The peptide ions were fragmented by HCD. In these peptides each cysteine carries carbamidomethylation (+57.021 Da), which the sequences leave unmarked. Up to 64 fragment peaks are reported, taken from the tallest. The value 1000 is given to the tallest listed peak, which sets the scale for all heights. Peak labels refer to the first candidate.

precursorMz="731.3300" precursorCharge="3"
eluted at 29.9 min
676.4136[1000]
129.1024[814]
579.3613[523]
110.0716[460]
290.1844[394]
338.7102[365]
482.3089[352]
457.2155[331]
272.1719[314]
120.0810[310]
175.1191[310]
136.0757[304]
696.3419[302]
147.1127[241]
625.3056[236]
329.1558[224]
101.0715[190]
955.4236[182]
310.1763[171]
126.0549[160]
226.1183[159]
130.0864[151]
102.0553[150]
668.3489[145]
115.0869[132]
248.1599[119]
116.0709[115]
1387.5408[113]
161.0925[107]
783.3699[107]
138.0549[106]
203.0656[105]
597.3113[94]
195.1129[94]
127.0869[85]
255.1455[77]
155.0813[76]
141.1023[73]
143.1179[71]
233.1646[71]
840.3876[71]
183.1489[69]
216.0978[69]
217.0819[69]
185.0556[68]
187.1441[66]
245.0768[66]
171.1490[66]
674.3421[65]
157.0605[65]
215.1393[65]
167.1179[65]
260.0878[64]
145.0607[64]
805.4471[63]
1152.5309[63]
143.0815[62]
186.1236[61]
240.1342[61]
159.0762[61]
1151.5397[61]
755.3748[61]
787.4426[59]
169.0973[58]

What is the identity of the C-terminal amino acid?
It is arginine (R).

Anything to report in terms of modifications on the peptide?
None to report.

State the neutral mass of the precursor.
The m/z less the proton mass (1.00728), all multiplied by 3, is 2190.968 Da.

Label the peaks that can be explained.
mz,ion
175.1191,y_1
272.1719,y_2
482.3089,y_4
579.3613,y_5
290.1844,y_5 2+
676.4136,y_6
338.7102,y_6 2+
329.1558,b_3
457.2155,b_4
625.3056,b_6
696.3419,b_7
783.3699,b_8
955.4236,b_10
1387.5408,b_14
255.1455,y_2-NH3
787.4426,y_7-H2O
597.3113,a_6
668.3489,a_7
755.3748,a_8
115.0869,internal AA-CO
141.1023,internal PA-CO
143.0815,internal AA
145.0607,internal SG
159.0762,internal AS
167.1179,internal PP-CO
169.0973,internal PA
185.0556,internal DS-H2O
195.1129,internal PP
203.0656,internal DS
216.0978,internal ASG
217.0819,internal DE-CO
226.1183,internal QP
240.1342,internal PAA
245.0768,internal DE
260.0878,internal SGD
101.0715,immonium Q
102.0553,immonium E

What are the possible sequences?
RGDQPAASGDSDDDEPPPLPR 0.99

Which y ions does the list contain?
y1, y2, y4, y5 and y6.

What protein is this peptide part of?
Membrane-associated progesterone receptor component 1 (PGRMC1, O00264), residues 47 to 67.